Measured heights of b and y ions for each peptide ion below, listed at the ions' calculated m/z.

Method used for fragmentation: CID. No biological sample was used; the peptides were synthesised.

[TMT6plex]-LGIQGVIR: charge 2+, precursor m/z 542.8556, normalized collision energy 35
- 797.508[100] [b6]
- 742.457[95] [y7]
- 698.440[58] [b5]
- 910.592[55] [b7]
- 641.418[30] [b4]
- 513.360[29] [b3]
- 175.119[26] [y1]
- 343.254[26] [b1]
- 400.276[17] [b2]
- 572.352[15] [y5]
- 444.293[12] [y4]
- 685.436[10] [y6]
- 288.203[3] [y2]
- 387.271[2] [y3]

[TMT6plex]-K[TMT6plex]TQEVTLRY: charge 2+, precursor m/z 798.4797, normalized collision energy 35
- 707.943[100] [b8²⁺]
- 651.382[64] [y5]
- 945.577[56] [b4]
- 573.350[39] [b6²⁺]
- 780.425[38] [y6]
- 587.428[35] [b1]
- 1009.531[31] [y8]
- 629.892[20] [b7²⁺]
- 473.292[18] [b4²⁺]
- 1044.645[17] [b5]
- 522.826[16] [b5²⁺]
- 552.314[15] [y4]
- 688.476[15] [b2]
- 1145.693[10] [b6]
- 816.534[9] [b3]
- 908.484[9] [y7]
- 1258.777[9] [b7]
- 451.266[6] [y3]
- 338.182[4] [y2]

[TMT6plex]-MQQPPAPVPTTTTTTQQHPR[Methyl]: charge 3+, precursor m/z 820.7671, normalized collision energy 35
- 691.855[100] [y12²⁺]
- 1078.592[98] [b8]
- 882.471[62] [b6]
- 617.328[44] [b3]
- 811.433[43] [b5]
- 1088.057[30] [b18²⁺]
- 1382.702[24] [y12]
- 922.487[19] [y17²⁺]
- 780.411[17] [y6]
- 881.459[14] [y7]
- 423.246[12] [y3]
- 679.363[12] [y5]
- 982.506[12] [y8]
- 1083.554[12] [y9]
- 1136.583[12] [b19²⁺]
- 286.187[10] [y2]
- 592.805[9] [y10²⁺]
- 741.389[9] [y13²⁺]
- 551.305[8] [y4]
- 1184.602[7] [y10]
- 489.269[6] [b2]
- 643.328[5] [y11²⁺]
- 714.381[5] [b4]
- 1481.771[5] [y13]
- 986.516[4] [y18²⁺]
- 1050.545[4] [y19²⁺]
- 361.211[3] [b1]
- 542.281[2] [y9²⁺]
- 873.960[2] [y16²⁺]
- 1276.692[2] [b10]
- 1285.650[2] [y11]
- 1579.835[2] [b13]
- 491.757[1] [y8²⁺]